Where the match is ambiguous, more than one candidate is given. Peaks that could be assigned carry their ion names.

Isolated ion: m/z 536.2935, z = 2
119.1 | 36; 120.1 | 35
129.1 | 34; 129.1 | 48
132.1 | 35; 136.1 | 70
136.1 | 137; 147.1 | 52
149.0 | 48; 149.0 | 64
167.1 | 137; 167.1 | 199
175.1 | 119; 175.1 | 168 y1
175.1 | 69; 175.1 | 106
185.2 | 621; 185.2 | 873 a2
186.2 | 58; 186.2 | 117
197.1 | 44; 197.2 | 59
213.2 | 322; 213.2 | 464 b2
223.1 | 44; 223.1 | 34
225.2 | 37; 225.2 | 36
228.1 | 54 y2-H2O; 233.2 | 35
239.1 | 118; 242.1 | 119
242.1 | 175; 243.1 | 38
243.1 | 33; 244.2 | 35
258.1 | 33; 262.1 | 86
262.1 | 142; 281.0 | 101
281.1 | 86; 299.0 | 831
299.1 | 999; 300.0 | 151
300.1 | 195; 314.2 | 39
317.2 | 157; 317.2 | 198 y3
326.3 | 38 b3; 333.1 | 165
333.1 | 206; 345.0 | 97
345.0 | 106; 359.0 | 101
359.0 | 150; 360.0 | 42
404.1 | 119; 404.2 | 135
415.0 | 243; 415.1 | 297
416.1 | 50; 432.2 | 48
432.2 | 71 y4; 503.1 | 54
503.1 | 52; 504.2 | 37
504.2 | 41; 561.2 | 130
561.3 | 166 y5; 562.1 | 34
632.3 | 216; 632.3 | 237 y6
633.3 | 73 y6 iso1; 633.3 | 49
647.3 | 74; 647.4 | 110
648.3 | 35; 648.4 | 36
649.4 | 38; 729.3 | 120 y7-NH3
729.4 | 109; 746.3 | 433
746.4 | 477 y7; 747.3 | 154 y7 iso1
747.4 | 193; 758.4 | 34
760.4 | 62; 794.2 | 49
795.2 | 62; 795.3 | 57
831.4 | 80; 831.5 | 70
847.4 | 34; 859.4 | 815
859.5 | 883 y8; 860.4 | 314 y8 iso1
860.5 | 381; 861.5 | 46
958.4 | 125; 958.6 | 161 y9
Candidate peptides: {"IVLNAEDAAR": "99%"}
Cleavages seen: 8 of 9 | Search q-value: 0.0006 | Neutral mass: 1070.572 Da

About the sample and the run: Digestion enzyme: trypsin. Data were collected on Orbitrap Fusion Lumos. MS2 resolution: low (0.5 m/z tolerance).